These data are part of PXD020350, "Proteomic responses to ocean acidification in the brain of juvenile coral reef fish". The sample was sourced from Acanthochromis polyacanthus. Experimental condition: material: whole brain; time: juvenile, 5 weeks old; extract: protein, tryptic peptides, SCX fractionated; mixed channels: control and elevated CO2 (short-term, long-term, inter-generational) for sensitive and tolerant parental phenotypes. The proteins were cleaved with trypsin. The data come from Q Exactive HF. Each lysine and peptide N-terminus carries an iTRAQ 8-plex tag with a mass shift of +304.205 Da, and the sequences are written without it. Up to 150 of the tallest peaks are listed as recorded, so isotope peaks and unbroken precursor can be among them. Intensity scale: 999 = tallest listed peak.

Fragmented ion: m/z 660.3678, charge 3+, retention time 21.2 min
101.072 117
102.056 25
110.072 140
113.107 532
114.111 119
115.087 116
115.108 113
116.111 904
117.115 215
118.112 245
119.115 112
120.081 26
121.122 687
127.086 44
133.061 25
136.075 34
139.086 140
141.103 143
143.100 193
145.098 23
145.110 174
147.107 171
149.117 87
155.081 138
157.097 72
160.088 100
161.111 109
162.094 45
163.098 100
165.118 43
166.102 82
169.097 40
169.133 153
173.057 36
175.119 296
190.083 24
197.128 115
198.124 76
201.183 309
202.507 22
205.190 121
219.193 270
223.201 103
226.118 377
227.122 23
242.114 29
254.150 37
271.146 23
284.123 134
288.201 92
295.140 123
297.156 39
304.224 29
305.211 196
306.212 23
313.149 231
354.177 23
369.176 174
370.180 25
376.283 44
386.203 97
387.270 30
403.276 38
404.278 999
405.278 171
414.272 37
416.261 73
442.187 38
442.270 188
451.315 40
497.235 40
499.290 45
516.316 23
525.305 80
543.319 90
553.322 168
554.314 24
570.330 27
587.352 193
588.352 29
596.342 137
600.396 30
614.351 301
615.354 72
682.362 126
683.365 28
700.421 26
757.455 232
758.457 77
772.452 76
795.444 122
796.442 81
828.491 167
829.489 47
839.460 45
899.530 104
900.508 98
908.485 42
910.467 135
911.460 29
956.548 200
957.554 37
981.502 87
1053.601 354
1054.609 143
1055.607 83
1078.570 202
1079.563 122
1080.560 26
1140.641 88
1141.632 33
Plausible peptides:
1. HTAPQSPGAAGIAEVLR - 0.99
Modified residues: only the fixed ones | Elemental formula: C79[13C]7H143N26[15N]O26 | Monoisotopic mass: 1978.0903 Da | Matched intensity: 53% | Cleavages seen: 14 of 16 | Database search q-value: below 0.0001
Fragment ions: 175.119 -> y1; 288.201 -> y2; 387.270 -> y3; 516.316 -> y4; 587.352 -> y5; 757.455 -> y7; 828.491 -> y8; 899.530 -> y9; 956.548 -> y10; 1053.601 -> y11; 1140.641 -> y12; 442.270 -> b1; 543.319 -> b2; 614.351 -> b3; 839.460 -> b5; 499.290 -> y4-NH3; 525.305 -> b2-H2O; 596.342 -> b3-H2O; 908.485 -> b6-H2O; 414.272 -> a1; 226.118 -> internal PGA; 242.114 -> internal SPG; 295.140 -> internal PQS-H2O; 297.156 -> internal APQ; 313.149 -> internal PQS; 354.177 -> internal PGAAG; 101.072 -> imm(Q); 102.056 -> imm(E); 110.072 -> imm(H); 305.211 -> tag ion; 113.107 -> tag reporter; 114.111 -> tag reporter; 115.108 -> tag reporter; 116.111 -> tag reporter; 117.115 -> tag reporter; 118.112 -> tag reporter; 119.115 -> tag reporter; 121.122 -> tag reporter; 227.122 -> internal PGA isotope; 306.212 -> tag ion isotope; 588.352 -> y5 isotope; 615.354 -> b3 isotope; 758.457 -> y7 isotope; 829.489 -> y8 isotope; 957.554 -> y10 isotope; 1054.609 -> y11 isotope; 1055.607 -> y11 2nd isotope